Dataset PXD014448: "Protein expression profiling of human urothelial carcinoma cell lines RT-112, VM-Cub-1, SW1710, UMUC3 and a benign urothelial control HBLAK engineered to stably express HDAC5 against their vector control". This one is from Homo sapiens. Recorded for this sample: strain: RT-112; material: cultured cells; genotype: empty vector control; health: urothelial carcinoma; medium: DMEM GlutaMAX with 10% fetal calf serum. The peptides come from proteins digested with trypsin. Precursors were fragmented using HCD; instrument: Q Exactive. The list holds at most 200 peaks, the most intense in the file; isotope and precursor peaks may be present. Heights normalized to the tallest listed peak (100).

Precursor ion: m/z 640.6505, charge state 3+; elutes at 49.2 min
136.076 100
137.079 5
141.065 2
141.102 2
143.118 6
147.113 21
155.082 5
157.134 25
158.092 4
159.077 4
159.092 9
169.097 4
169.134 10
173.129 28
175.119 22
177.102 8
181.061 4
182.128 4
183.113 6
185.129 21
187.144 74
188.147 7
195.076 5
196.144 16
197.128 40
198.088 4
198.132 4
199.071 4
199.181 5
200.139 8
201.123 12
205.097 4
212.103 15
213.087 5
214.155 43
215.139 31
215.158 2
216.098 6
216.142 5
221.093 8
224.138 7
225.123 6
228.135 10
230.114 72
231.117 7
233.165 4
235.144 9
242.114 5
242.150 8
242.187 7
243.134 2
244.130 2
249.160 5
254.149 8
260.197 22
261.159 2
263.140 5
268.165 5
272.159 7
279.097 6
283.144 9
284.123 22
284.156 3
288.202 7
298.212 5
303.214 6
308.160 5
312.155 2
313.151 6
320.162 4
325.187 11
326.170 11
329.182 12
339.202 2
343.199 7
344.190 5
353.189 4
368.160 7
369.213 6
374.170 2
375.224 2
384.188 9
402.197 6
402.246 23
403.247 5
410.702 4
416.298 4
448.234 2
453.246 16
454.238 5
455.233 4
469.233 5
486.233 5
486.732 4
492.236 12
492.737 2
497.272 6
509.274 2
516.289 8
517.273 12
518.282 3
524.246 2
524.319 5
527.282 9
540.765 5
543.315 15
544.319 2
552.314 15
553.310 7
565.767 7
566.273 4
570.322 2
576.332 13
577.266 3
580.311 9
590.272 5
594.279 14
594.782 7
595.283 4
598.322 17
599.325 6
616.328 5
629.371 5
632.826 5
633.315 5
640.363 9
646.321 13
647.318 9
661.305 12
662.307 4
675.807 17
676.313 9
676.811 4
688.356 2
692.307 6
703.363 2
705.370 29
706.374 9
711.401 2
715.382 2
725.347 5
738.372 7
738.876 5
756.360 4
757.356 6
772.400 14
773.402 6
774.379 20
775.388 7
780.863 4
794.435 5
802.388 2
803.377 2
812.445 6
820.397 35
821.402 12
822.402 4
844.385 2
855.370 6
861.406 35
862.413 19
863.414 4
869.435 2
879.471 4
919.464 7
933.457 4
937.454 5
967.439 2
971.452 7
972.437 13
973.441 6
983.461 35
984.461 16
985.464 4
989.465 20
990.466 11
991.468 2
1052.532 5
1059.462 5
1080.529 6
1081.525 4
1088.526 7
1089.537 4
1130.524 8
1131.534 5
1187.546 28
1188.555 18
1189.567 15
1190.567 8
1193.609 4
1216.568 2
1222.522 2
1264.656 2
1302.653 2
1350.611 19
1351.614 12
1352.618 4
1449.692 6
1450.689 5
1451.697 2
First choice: QITQVYGFYDEC(cam)LRK - 0.99
PTMs: carbamidomethylation on C12
Formula: C86H130N22O26S
Theoretical neutral mass: 1918.9247 Da
Error: +2.6 ppm
Intensity explained: 38%
Backbone bonds with an ion: 13 of 14
Peak identities:
imm Y: 136.076
imm Y isotope: 137.079
y1: 147.113
y3-NH3++: 200.139
a2: 214.155
a2 isotope: 215.158
b2-H2O: 224.138
b2-NH3: 225.123
b2: 242.150
y2: 303.214
int(VYG): 320.162
b3-H2O: 325.187
b3-NH3: 326.170
int(TQV): 329.182
b3: 343.199
y5++: 353.189
int(YGF): 368.160
y6++: 410.702
y3: 416.298
b4-H2O: 453.246
y7++: 492.236
y7++ isotope: 492.737
b5-H2O: 552.314
y8++: 565.767
y8++ isotope: 566.273
b5: 570.322
y4: 576.332
y9++: 594.279
y9++ isotope: 594.782
y9++ 2nd isotope: 595.283
y10++: 675.807
y10++ isotope: 676.313
y10++ 2nd isotope: 676.811
y5: 705.370
y5 isotope: 706.374
b6-H2O: 715.382
y11++: 725.347
b7-H2O: 772.400
b7-H2O isotope: 773.402
y12-NH3++: 780.863
y6-H2O: 802.388
y6-NH3: 803.377
y6: 820.397
y6 isotope: 821.402
y6 2nd isotope: 822.402
b8-H2O: 919.464
y7: 983.461
y7 isotope: 984.461
y7 2nd isotope: 985.464
y8: 1130.524
y8 isotope: 1131.534
y9: 1187.546
y9 isotope: 1188.555
y9 2nd isotope: 1189.567
y9 3rd isotope: 1190.567
y10: 1350.611
y10 isotope: 1351.614
y10 2nd isotope: 1352.618
y11: 1449.692
y11 isotope: 1450.689
y11 2nd isotope: 1451.697